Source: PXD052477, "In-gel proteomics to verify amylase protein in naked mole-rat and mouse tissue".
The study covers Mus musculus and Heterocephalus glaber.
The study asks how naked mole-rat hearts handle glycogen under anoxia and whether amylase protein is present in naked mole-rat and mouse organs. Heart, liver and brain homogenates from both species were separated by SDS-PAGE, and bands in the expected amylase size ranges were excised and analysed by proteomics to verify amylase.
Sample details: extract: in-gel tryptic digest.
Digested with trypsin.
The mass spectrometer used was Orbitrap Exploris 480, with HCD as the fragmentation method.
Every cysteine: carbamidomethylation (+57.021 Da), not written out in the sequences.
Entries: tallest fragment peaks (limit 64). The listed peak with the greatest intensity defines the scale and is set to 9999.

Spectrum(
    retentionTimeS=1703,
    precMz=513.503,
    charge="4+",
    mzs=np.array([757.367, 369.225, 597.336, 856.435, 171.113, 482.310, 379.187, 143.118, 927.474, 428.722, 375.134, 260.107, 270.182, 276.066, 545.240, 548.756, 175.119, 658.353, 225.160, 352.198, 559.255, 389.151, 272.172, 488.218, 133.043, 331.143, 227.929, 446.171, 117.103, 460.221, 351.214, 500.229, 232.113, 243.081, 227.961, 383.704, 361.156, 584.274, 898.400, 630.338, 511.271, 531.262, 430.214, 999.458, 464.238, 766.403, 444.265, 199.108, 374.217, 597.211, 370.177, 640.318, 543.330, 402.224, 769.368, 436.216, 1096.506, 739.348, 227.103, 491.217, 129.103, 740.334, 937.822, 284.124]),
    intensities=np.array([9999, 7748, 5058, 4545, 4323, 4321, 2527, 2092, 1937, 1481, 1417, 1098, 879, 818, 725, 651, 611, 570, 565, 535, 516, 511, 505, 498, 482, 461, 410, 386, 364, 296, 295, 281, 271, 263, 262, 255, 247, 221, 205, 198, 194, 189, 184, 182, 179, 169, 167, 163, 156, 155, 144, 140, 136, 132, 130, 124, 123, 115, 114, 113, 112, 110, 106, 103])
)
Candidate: KMLAVDPEAPTEEEHAQR
Certainty: 90%
Mods: none; Formula: C86H139N25O31S; Calculated monoisotopic mass: 2049.9790 Da; Bonds covered: 12 of 17; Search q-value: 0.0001; Protein: Inositol-trisphosphate 3-kinase A (Itpka, Q8R071); Location: 289-306; Organism: Mus musculus; Measured neutral mass: 2049.983 Da; Order not shown by the fragments: K1-A4, P7-E8, A16-Q17
Identified fragments: 175.119 (y1) | 272.172 (b5++) | 374.217 (y3) | 444.265 (b4) | 491.217 (y8-H2O++) | 500.229 (y8++) | 511.271 (y4) | 543.330 (b5) | 548.756 (y9++) | 584.274 (y10++) | 640.318 (y5) | 658.353 (b6) | 769.368 (y6) | 898.400 (y7) | 999.458 (y8) | 1096.506 (y9)